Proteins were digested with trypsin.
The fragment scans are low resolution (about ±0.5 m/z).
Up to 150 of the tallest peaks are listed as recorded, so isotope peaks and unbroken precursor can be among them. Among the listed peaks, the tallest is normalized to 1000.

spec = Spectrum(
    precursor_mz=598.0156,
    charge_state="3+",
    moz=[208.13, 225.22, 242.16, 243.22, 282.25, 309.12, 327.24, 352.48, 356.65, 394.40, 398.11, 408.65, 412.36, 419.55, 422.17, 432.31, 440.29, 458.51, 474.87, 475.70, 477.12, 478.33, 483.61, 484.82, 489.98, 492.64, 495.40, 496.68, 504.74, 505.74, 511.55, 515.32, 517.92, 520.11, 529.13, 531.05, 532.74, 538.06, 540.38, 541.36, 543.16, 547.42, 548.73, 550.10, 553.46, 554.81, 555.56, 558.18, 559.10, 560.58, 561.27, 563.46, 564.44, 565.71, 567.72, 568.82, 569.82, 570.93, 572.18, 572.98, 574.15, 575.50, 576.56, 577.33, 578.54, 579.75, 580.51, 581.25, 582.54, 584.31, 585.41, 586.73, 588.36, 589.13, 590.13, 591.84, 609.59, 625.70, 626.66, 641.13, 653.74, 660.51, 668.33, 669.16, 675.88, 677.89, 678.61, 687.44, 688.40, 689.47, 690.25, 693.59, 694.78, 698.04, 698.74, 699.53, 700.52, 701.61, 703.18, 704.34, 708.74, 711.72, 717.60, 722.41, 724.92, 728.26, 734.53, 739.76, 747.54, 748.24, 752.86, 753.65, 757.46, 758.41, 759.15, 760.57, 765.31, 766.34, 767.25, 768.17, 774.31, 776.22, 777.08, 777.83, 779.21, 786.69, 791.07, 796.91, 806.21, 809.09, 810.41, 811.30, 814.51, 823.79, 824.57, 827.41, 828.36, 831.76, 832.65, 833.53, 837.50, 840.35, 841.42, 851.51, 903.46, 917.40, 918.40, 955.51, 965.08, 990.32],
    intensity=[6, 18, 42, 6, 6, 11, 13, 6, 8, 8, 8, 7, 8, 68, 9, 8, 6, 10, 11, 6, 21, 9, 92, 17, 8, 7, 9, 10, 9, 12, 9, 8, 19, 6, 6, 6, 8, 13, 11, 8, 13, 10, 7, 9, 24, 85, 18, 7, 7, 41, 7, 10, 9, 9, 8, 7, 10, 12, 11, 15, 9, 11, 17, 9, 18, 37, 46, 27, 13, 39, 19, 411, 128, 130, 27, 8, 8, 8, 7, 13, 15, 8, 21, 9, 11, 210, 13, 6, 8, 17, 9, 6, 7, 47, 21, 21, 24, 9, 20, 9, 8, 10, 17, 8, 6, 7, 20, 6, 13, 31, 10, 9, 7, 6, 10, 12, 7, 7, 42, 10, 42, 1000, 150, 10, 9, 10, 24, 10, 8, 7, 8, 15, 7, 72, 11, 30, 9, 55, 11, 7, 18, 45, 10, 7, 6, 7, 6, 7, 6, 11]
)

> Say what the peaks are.
y14^2 = 776.22, y8^2 = 483.61, y15-NH3^3 or y15-H2O^3 = 554.81, b15^2 = 823.79, y12^2 = 698.04, b2 = 242.16, y10^2 = 584.31, b8 = 827.41, y6 = 700.52, y6 13C = 701.61, b8 13C = 828.36

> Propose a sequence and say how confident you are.
LQGVNISDKHIEVIVK (0.99)

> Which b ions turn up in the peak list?
b2, b8 and b15.